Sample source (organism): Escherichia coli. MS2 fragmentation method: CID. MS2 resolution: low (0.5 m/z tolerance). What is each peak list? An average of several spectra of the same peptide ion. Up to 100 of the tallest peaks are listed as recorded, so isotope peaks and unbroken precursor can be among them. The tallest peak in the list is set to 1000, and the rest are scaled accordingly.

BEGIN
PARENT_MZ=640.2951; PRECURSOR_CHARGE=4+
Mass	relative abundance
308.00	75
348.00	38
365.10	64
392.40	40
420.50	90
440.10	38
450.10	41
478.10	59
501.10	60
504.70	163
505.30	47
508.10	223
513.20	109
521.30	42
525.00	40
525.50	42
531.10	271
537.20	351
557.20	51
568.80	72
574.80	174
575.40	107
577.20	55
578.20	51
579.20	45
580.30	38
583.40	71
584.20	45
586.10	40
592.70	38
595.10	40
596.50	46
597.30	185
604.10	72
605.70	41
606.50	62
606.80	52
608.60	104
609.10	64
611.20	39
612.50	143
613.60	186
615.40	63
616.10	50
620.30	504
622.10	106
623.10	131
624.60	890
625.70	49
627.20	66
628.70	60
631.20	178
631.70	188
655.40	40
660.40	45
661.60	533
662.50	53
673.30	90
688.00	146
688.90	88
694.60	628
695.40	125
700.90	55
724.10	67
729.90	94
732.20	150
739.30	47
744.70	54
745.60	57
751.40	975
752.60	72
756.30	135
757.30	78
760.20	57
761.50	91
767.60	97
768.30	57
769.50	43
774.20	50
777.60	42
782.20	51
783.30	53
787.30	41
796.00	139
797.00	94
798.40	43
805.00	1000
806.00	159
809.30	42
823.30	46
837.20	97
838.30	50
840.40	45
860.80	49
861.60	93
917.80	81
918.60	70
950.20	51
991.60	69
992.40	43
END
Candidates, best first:
1. M(+15.99)C(+57.02)GLVM(+15.99)LLPHGYEGQGPEHSSAR (prob. 0.99)
Modified residues: oxidation on M1, carbamidomethylation on C2 and oxidation on M6; Matched intensity: 44%; Bonds covered: 13 of 22; From protein: 2-oxoglutarate dehydrogenase E1 component (sucA, P0AFG3); Organism: Escherichia coli
Peak identities:
  308.00 b2
  365.10 b3
  478.10 b4
  513.20 y10²⁺
  537.20 y15³⁺
  557.20 y5
  574.80 y16³⁺
  577.20 b5
  612.50 b11-H2O²⁺ or y17³⁺
  661.60 y18³⁺
  688.00 y13²⁺
  694.60 y19³⁺
  732.20 y20³⁺
  751.40 y21³⁺
  756.30 y14²⁺
  767.60 b13²⁺
  783.30 y7
  796.00 b14²⁺ or y15-H2O²⁺
  805.00 y15²⁺
  837.20 b7
  838.30 b7 M+1
  840.40 y8
  861.60 y16²⁺
  917.80 y17²⁺